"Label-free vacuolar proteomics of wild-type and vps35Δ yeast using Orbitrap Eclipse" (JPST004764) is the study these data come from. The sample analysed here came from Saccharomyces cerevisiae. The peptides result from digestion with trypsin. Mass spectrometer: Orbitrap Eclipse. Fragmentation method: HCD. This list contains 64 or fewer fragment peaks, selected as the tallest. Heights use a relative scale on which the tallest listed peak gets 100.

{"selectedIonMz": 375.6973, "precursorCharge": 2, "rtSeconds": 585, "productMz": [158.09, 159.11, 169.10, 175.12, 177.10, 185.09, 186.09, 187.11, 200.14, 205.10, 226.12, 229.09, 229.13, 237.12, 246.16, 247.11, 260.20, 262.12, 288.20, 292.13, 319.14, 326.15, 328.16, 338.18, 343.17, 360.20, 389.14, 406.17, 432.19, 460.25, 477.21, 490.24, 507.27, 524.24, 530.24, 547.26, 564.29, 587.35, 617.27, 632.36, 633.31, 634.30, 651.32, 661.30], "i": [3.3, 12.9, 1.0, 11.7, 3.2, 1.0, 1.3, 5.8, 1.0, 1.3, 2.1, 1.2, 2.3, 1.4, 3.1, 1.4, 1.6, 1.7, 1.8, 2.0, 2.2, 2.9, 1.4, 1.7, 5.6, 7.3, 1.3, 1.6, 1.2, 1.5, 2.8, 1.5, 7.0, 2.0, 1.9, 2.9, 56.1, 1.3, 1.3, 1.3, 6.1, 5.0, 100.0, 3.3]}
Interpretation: VSGFNAR
Conf.: 99%
Other candidates: none found
Modified residues: none; Chemical formula: C32H51N11O10; Explained intensity: 86%; Protein match: UTP--glucose-1-phosphate uridylyltransferase (UGP1, P32861); Species: Saccharomyces cerevisiae
Assignments: 651.32 = y6+, 564.29 = y5+, 159.11 = a2+, 175.12 = y1+, 360.20 = y3+, 507.27 = y4+, 633.31 = y6-H2O+, 187.11 = b2+, 343.17 = y3-NH3+, 158.09 = y1-NH3+, 177.10 = int. GF-CO, 246.16 = y2+, 547.26 = y5-NH3+, 229.13 = y2-NH3+, 319.14 = int. GFN, 226.12 = b3-H2O+, 292.13 = int. SGF, 262.12 = int. FN, 406.17 = int. SGFN, 490.24 = y4-NH3+, 186.09 = int. NA, 205.10 = int. GF, 169.10 = b2-H2O+